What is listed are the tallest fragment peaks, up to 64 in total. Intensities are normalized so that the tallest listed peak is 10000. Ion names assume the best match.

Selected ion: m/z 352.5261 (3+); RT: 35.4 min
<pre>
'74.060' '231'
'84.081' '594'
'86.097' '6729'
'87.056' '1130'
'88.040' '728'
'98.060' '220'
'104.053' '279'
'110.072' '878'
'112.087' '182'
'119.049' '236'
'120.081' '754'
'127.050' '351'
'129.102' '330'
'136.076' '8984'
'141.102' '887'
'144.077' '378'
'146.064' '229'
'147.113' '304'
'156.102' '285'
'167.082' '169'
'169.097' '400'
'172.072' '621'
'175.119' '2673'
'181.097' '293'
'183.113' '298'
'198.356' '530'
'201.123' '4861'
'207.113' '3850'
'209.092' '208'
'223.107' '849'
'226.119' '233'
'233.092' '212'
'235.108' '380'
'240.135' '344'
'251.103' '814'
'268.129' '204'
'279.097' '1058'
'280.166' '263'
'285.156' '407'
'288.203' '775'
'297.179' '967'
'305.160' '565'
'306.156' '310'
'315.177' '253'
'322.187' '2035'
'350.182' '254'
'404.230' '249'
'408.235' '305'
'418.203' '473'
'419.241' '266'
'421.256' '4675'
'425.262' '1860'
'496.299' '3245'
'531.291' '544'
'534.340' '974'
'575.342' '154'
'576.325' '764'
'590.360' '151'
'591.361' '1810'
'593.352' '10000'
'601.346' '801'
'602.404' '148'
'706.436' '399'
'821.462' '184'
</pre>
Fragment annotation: 86.097 -> L/I immonium; 88.040 -> D immonium; 110.072 -> H immonium; 112.087 -> R-NH3 immonium; 136.076 -> Y immonium; 141.102 -> int. PA-CO; 169.097 -> int. PA; 175.119 -> y1; 207.113 -> a2; 235.108 -> b2; 251.103 -> int. YD-CO; 279.097 -> int. YD; 288.203 -> y2; 297.179 -> y5^2; 306.156 -> int. PAH; 322.187 -> int. AHL; 408.235 -> y3-NH3; 419.241 -> int. IPAH; 425.262 -> y3; 496.299 -> y4; 576.325 -> y5-NH3; 593.352 -> y5; 706.436 -> y6; 821.462 -> y7
ID: AYDIPAHLR
Estimated confidence: very high
Modified residues: none; Precursor mass error: +0.5 ppm; Share of listed intensity explained: 65%; Bond coverage: 7 of 8; From protein: ATP-dependent RNA helicase (A0A3Q0KRM8); Location: 217-225; Protein's organism: Schistosoma mansoni; Precursor neutral mass: 1054.556 Da; Order taken from the database: A1-Y2

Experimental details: The sample under study is from Schistosoma mansoni. Recorded for this sample: material: esophageal fragment; time: adult, 45 days after mouse infection. The proteins underwent trypsin digestion.